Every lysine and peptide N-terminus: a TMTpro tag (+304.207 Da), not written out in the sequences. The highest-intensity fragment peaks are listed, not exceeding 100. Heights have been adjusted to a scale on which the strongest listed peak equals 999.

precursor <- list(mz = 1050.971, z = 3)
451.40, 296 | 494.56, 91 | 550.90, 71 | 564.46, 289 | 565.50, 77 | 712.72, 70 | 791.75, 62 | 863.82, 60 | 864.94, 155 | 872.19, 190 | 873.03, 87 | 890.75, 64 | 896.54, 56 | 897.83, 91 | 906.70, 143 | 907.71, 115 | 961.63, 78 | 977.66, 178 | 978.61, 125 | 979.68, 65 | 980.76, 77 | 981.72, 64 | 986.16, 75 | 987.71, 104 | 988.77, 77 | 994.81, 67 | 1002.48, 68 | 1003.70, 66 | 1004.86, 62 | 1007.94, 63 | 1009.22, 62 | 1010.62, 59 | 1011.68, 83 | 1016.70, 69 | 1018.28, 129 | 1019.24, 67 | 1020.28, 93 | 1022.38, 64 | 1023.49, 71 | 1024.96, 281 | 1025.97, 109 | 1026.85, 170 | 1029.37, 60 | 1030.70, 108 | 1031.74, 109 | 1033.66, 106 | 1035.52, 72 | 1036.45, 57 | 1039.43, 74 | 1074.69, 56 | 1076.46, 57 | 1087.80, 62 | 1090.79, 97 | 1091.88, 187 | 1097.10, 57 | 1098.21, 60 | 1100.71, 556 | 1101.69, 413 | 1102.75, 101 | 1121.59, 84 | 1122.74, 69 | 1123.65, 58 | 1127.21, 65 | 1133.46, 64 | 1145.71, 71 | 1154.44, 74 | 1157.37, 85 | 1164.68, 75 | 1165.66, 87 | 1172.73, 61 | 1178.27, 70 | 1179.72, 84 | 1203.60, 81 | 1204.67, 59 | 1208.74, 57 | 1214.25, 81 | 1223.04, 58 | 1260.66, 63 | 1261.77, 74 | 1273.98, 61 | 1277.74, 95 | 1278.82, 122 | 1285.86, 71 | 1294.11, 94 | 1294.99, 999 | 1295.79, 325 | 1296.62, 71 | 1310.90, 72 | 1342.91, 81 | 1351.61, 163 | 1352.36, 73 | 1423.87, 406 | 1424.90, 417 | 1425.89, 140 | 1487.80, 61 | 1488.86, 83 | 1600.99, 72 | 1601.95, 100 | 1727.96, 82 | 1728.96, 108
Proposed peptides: {"GIEGVQVIPLIPGAGEIIIADNIIK": "99%"}
Modifications: only the fixed ones | Intensity explained: 33% | Bonds covered: 9 of 24 | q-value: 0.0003 | Organism: Homo sapiens | Observed mass: 3149.891 Da
Ion assignments: {"451.40": "y1", "494.56": "b7^2", "564.46": "y2", "565.50": "y2+i", "864.94": "y14^2", "906.70": "y5", "977.66": "y6", "978.61": "y6+i", "987.71": "b7", "988.77": "b7+i", "1087.80": "b19^2", "1090.79": "y7", "1100.71": "b8", "1101.69": "b8+i", "1179.72": "b9-H2O", "1310.90": "b10", "1423.87": "b11", "1424.90": "b11+i", "1727.96": "y14", "1728.96": "y14+i"}

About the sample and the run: Sample origin: Homo sapiens. Sample details: strain: HEK293T; material: cultured cells; extract: AHA-labelled newly synthesized proteins, streptavidin enrichment. Proteins were cut into peptides with trypsin. Instrument used: Orbitrap Fusion Lumos. Fragmentation used: CID. Low-resolution MS/MS; allow 0.5 m/z on fragment masses.